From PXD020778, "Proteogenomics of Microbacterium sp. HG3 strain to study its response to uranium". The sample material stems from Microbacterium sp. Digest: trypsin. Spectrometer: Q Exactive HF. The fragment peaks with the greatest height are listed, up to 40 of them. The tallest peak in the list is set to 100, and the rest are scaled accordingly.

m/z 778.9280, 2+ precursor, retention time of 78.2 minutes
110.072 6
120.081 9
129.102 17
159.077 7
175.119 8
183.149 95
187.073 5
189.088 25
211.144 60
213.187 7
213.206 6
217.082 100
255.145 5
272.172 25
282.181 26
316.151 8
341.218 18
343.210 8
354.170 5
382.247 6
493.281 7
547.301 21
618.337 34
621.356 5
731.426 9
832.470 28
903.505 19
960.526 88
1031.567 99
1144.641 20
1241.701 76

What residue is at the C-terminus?
R = arginine.

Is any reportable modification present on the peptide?
Modifications to report: none.

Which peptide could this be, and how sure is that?
SEVPLAGATIAGFAPR (high)

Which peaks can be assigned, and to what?
F immonium: 120.081
y1: 175.119
internal-PL-CO: 183.149
a2: 189.088
internal-PL: 211.144
b2: 217.082
y2-NH3: 255.145
y2: 272.172
internal-PLA: 282.181
b3: 316.151
y3: 343.210
y5: 547.301
y6: 618.337
y13++: 621.356
y7: 731.426
y8: 832.470
y9: 903.505
y10: 960.526
y11: 1031.567
y12: 1144.641
y13: 1241.701

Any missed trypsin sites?
None.